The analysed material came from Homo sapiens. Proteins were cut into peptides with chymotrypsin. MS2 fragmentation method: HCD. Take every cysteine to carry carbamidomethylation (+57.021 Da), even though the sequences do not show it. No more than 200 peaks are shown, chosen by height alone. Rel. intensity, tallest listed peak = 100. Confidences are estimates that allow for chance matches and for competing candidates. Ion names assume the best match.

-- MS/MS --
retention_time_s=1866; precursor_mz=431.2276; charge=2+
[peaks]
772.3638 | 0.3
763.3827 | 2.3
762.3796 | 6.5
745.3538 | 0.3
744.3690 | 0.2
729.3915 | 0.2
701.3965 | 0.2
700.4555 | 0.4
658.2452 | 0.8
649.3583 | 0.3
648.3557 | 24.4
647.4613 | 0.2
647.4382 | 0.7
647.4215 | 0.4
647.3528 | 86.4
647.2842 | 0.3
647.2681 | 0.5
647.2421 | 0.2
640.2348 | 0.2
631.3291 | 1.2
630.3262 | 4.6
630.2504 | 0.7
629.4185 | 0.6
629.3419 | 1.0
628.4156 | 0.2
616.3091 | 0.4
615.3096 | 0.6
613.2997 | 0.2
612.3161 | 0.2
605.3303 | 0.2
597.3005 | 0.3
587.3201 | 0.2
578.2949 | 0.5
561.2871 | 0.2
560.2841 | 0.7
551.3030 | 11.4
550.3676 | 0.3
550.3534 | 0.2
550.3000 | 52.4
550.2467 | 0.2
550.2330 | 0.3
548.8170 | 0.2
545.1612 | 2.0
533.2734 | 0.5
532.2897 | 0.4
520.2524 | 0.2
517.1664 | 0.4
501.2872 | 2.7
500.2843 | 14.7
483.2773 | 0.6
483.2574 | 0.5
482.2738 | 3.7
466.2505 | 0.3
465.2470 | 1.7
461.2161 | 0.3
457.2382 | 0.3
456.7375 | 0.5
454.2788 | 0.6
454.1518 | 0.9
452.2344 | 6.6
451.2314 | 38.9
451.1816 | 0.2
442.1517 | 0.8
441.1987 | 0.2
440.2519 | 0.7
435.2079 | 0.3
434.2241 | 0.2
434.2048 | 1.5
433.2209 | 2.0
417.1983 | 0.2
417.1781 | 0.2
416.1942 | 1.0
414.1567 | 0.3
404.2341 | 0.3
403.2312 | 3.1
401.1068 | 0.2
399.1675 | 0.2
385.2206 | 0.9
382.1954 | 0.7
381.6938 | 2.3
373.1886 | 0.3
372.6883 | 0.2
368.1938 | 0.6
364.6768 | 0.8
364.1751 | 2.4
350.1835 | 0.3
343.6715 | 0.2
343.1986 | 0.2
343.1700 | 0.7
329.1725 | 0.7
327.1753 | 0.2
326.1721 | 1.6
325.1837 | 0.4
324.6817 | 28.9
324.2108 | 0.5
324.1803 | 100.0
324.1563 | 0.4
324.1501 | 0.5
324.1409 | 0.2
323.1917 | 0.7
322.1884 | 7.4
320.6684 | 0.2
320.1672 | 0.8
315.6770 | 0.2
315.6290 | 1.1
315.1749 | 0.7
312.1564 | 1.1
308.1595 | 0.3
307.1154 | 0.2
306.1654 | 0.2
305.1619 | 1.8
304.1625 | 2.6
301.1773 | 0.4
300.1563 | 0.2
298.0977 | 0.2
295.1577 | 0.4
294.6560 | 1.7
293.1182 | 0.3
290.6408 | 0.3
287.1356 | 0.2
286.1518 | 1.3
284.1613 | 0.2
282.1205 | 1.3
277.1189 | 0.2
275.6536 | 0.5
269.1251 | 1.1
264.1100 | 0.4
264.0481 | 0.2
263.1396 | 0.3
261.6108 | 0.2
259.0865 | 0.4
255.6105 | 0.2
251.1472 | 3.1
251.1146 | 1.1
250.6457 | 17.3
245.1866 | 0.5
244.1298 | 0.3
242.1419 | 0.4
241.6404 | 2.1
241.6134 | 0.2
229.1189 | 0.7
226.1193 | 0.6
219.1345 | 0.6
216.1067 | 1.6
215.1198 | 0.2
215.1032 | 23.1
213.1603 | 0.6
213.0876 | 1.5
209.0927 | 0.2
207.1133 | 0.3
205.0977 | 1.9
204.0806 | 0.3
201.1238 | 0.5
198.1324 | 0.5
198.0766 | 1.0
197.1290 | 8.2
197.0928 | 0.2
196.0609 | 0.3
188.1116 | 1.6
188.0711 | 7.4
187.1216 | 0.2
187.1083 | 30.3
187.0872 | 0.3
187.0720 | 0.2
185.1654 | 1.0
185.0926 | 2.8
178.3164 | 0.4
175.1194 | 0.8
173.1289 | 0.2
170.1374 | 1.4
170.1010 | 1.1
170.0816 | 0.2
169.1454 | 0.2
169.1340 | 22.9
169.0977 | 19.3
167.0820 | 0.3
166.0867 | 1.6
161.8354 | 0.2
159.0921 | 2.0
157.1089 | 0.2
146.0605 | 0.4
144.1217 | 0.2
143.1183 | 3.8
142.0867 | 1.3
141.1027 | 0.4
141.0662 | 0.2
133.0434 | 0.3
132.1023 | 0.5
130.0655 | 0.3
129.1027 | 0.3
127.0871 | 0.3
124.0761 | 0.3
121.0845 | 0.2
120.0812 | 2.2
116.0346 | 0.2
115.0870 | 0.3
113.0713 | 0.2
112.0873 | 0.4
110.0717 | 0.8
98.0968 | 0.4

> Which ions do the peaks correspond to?
y1 (166.0867); y2 (322.1884); y3 (451.2314); y4 (550.3000); y4²⁺ (275.6536); y5 (647.3528); y5²⁺ (324.1803); y6 (762.3796); y6²⁺ (381.6938); b2 (215.1032); b3 (312.1564); y2-NH3 (305.1619); y3-H2O (433.2209); y3-NH3 (434.2048); y4-H2O (532.2897); y4-NH3 (533.2734); y5-H2O (629.3419); y5-NH3 (630.3262); y5-H2O²⁺ (315.1749); y6-H2O (744.3690); y6-NH3 (745.3538); y6-H2O²⁺ (372.6883); b2-H2O (197.0928); a2 (187.1083); a3 (284.1613); internal-PV-CO (169.1340); internal-DP-CO (185.0926); internal-PV (197.1290); internal-VE-CO (201.1238); internal-DP (213.0876); internal-VE (229.1189); internal-ER (286.1518); internal-PVE-H2O (308.1595); internal-PVE (326.1721); internal-VER (385.2206); internal-DPVE (441.1987); internal-PVER (482.2738); Imm-R-NH3 (112.0873); Imm-F (120.0812); Imm-F M+1 (121.0845); a2 M+1 (188.1116); internal-PV M+1 (198.1324); b2 M+1 (216.1067); y2-NH3 M+1 (306.1654); y5-H2O²⁺ M+1 (315.6770); y2 M+1 (323.1917); y5²⁺ M+1 (324.6817); y5²⁺ M+2 (325.1837); internal-PVE M+1 (327.1753); y6²⁺ M+1 (382.1954); y3-H2O M+1 (434.2241); y3-NH3 M+1 (435.2079); y3 M+1 (452.2344); internal-PVER M+1 (483.2773); y4 M+1 (551.3030); y5-NH3 M+1 (631.3291); y6 M+1 (763.3827)

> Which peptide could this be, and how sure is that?
VDPVERF (99%)

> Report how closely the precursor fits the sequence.
The calculated m/z comes out at 431.2269, for an error of +1.7 ppm.

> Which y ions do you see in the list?
y1, y2, y3, y4, y5 and y6.